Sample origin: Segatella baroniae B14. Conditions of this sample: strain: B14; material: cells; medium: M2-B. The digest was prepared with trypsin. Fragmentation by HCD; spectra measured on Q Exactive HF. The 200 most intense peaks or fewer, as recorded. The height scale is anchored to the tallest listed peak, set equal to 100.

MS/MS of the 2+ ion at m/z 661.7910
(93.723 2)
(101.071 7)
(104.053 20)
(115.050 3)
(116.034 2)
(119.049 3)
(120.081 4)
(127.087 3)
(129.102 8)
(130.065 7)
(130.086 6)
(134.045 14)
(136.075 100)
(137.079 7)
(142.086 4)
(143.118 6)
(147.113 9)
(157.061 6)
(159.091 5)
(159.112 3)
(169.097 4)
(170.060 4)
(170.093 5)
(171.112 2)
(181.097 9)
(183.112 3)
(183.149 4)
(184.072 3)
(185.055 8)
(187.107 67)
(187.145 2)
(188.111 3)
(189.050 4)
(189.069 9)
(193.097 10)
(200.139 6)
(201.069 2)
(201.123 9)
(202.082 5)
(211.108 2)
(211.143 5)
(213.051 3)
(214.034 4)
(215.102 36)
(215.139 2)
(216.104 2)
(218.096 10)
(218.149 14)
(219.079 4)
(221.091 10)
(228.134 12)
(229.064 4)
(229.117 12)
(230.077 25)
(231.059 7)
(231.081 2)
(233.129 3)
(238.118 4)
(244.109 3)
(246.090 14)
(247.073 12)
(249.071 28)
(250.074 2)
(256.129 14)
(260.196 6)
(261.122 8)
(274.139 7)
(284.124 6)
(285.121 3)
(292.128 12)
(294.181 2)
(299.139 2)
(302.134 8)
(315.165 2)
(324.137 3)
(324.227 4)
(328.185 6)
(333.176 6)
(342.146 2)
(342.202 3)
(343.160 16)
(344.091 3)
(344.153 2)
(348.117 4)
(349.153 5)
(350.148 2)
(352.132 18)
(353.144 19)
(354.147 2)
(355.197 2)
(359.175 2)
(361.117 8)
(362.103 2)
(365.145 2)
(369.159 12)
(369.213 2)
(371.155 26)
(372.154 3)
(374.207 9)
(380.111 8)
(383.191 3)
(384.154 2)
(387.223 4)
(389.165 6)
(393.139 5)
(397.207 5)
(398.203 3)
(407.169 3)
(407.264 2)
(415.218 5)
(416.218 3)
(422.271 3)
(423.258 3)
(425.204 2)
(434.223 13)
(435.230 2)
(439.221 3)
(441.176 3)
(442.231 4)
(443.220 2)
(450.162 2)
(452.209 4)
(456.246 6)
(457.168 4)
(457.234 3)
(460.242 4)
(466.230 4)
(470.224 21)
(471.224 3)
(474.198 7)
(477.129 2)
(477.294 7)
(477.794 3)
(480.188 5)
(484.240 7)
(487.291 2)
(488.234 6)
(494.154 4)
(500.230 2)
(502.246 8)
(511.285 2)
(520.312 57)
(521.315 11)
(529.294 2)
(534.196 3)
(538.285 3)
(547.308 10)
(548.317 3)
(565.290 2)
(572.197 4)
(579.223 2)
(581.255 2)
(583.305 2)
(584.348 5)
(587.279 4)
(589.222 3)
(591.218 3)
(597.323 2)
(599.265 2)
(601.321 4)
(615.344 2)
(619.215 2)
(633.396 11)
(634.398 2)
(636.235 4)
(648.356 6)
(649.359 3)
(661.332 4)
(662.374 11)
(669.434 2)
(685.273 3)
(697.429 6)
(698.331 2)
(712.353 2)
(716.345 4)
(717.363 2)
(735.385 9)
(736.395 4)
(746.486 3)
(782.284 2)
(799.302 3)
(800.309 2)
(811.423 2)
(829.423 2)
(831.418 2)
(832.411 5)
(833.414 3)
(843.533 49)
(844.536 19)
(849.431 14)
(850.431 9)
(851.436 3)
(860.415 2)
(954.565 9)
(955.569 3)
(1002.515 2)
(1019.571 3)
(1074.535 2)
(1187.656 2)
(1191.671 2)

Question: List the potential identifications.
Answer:
* DVSSVLDLNMDD (confidence 0.99)

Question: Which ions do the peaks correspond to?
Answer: 187.107 = a2+; 215.102 = b2+; 249.071 = y2+; 371.155 = b4-H2O+; 470.224 = b5-H2O+; 104.053 = Imm-M; 343.160 = int DLN; 134.045 = y1+; 361.117 = int NMD; 380.111 = y3+; 302.134 = b3+; 474.198 = int DLNM; 231.059 = y2-H2O+; 274.139 = a3+; 389.165 = b4+; 284.124 = b3-H2O+; 488.234 = b5+; 328.185 = int VLD; 456.246 = int LDLN; 415.218 = int SVLD; 716.345 = b7+; 601.321 = b6+; 494.154 = y4+; 460.242 = a5+; 387.223 = int SSVL; 471.224 = b5-H2O+ isotope; 188.111 = a2+ isotope; 589.222 = y5-H2O+; 342.202 = int LDL; 698.331 = b7-H2O+; 583.305 = b6-H2O+; 362.103 = y3-H2O+; 359.175 = int LNM; 116.034 = y1-H2O+; 829.423 = b8+; 216.104 = b2+ isotope; 477.129 = y4-NH3+; 811.423 = b8-H2O+; 250.074 = y2+ isotope
Another precursor seems to contribute: MGYQPILPYLK, 2+, precursor 661.86. Ions: 147.113 = y1+; 189.069 = b2+; 260.196 = y2+; 352.132 = b3+; 423.258 = y3+; 480.188 = b4+; 520.312 = y4+; 633.396 = y5+; 843.533 = y7+; 1191.671 = y10+